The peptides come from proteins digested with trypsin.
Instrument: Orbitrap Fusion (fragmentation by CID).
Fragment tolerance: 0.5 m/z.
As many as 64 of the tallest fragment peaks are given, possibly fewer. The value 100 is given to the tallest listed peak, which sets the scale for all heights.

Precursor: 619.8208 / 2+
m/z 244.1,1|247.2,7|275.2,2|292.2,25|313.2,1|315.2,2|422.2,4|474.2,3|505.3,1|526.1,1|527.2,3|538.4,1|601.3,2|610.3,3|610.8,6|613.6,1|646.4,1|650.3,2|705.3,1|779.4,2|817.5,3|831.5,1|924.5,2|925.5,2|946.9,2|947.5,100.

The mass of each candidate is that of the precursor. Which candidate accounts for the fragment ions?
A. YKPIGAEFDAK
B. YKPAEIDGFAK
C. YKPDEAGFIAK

B fits best. Per candidate, the matched b and y ions number 5 for A, 8 for B and 4 for C.

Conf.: confident, 99%
Fragment ions:
- y4, 422.2
- y7, 779.4
- y9, 947.5
- y9(2+), 474.2
- b2, 292.2
- b7, 817.5
- b2-NH3, 275.2
- precursor-H2O(2+), 610.8